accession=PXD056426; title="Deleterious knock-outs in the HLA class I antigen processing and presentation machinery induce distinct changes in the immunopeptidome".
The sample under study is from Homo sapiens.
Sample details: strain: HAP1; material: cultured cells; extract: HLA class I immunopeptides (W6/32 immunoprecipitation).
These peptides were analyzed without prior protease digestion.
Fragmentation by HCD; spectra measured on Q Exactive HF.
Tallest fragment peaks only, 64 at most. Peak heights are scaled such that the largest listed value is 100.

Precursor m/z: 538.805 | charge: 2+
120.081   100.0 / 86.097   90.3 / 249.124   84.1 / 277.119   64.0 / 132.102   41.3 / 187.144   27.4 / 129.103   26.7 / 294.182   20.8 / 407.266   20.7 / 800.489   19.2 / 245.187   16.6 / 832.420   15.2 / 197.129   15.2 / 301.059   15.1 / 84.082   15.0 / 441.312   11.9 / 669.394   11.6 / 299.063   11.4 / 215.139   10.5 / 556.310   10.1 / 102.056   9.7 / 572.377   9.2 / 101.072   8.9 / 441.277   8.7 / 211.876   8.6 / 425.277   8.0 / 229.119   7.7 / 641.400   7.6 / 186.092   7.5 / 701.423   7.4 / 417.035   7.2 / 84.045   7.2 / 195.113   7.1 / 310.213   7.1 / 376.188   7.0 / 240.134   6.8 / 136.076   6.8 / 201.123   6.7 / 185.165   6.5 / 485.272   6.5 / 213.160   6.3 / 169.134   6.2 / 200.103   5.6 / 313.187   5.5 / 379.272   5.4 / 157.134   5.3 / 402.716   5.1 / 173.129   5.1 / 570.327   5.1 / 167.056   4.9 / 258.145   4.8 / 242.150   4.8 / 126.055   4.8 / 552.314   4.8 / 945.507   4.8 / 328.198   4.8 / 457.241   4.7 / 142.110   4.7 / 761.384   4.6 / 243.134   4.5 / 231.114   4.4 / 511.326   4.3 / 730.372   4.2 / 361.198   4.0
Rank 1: FEVEKQALL
Probability correct: 99%
Next best: none
Intensity explained: 62% | Backbone bonds with an ion: 6 of 8 | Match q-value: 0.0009 | Source protein: Hyaluronan mediated motility receptor (HMMR, O75330) | Residues: 600-608 | Observed mass: 1075.595 Da
Fragment ions:
132.102: y1
245.187: y2
572.377: y5
701.423: y6
800.489: y7
277.119: b2
376.188: b3
761.384: b6
832.420: b7
945.507: b8
249.124: a2
200.103: QA internal
201.123: EV-CO internal
229.119: EV internal
240.134: EK-H2O internal
258.145: EK internal
313.187: QAL internal
328.198: KQA internal
457.241: EKQA internal
485.272: VEKQ internal
84.045: Imm-E-H2O
84.082: Imm-K-NH3
86.097: Imm-L/I
101.072: Imm-Q
102.056: Imm-E
120.081: Imm-F